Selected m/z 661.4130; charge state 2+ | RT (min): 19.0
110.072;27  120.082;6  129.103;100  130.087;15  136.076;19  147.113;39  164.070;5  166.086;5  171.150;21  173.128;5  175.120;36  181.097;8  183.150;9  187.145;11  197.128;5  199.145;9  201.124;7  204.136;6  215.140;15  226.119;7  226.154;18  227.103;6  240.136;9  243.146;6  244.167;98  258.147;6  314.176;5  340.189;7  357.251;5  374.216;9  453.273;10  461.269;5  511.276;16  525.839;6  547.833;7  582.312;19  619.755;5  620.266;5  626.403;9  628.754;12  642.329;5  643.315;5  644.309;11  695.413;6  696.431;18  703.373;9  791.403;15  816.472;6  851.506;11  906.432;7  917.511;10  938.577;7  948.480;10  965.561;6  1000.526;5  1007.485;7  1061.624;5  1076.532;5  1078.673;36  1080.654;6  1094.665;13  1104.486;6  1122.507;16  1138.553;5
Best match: KVGVNKPELLPK
Posterior probability: 99%
Modified residues: none
Formula: C61H108N16O16
Theoretical neutral mass: 1320.8129 Da
Share of listed intensity explained: 46%
Bond coverage: 6 of 11
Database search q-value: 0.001
Neutral mass: 1320.811 Da
Specificity: one end was not made by the enzyme
Order taken from the database: K1-V2, G3-V4, N5-K6, P7-L9
Annotated peaks: 129.10 y1-H2O+ | 244.17 y2+ | 147.11 y1+ | 1078.67 b10+ | 226.15 y2-H2O+ | 696.43 y6+ | 130.09 y1-NH3+ | 1094.67 y10+ | 453.27 int(PELL) | 626.40 b6+ | 340.19 int(PEL) | 938.58 y8+ | 547.83 y10++ | 461.27 y8-NH3++ | 1061.62 b10-NH3+ | 357.25 y3+

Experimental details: Enzyme: trypsin. How were the ions fragmented? By HCD.